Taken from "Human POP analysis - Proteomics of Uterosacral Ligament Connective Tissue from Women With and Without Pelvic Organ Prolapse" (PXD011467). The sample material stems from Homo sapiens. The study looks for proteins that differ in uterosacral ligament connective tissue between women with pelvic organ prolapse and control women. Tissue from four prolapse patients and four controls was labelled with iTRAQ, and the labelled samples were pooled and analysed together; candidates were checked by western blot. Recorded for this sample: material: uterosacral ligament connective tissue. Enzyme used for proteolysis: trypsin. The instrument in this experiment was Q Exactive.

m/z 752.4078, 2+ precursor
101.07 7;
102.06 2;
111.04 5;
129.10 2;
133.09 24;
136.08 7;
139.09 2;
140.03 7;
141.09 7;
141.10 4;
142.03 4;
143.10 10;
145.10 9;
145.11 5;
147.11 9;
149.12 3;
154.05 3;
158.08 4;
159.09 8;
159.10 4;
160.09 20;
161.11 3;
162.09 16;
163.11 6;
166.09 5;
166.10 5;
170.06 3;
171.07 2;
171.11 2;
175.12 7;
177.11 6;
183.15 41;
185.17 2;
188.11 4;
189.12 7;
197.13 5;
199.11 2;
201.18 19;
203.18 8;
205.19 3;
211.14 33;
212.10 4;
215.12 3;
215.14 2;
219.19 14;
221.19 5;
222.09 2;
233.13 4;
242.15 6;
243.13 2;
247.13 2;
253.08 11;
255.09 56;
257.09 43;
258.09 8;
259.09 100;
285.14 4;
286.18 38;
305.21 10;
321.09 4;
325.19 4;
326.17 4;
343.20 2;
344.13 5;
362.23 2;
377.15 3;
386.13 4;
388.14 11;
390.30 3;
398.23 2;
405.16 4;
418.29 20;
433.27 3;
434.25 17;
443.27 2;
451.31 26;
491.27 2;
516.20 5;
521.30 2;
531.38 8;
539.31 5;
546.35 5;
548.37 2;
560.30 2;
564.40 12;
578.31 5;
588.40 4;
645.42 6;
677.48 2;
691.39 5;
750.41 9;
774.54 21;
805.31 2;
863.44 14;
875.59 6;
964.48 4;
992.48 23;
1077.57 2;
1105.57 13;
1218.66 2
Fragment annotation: Imm-E (102.06), y2-H2O+ (171.11), y2+ (189.12), y3+ (286.18), whole tag (305.21), b1+ (434.25), b2+ (491.27), b3-H2O+ (560.30), b3+ (578.31), b4+ (691.39), b6+ (863.44), b7+ (992.48), a8+ (1077.57), b8+ (1105.57), b9+ (1218.66)
Candidate: [+304.2054]-EGSLGDELLPLG (0.90)
Elemental formula: C59[13C]7H110N15[15N]O23; Monoisotopic mass: 1502.8135 Da; Bonds covered: 9 of 11; Source protein: BTB/POZ domain-containing protein KCTD12 (KCTD12, Q96CX2); Location: 149-160; Protein's organism: Homo sapiens